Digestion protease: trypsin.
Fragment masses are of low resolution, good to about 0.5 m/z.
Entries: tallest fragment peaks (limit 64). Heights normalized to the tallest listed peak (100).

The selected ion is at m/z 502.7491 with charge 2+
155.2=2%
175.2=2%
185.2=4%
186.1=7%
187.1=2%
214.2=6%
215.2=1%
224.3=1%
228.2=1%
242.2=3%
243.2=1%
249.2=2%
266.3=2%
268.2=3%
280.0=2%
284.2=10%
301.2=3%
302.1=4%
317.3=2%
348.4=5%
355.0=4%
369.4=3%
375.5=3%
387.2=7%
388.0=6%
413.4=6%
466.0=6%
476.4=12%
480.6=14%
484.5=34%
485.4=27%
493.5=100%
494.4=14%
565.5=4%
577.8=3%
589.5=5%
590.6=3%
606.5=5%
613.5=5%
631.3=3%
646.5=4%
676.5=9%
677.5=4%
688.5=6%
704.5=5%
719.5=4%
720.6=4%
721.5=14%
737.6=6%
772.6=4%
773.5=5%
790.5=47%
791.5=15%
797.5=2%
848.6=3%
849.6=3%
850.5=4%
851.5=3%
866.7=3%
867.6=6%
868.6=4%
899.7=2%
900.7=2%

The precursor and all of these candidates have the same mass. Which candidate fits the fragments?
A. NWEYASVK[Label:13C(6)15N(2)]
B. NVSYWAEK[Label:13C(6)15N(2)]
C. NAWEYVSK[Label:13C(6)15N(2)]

B (NVSYWAEK[Label:13C(6)15N(2)]). Per candidate, the matched b and y ions number 4 for A, 9 for B and 5 for C.

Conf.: high, 95%
Peak annotations: 155.2 y1; 186.1 a2; 214.2 b2; 266.3 y2-18; 284.2 y2 or b3-17; 301.2 b3; 493.5 prec-18^2; 721.5 b6; 773.5 y6-18; 850.5 b7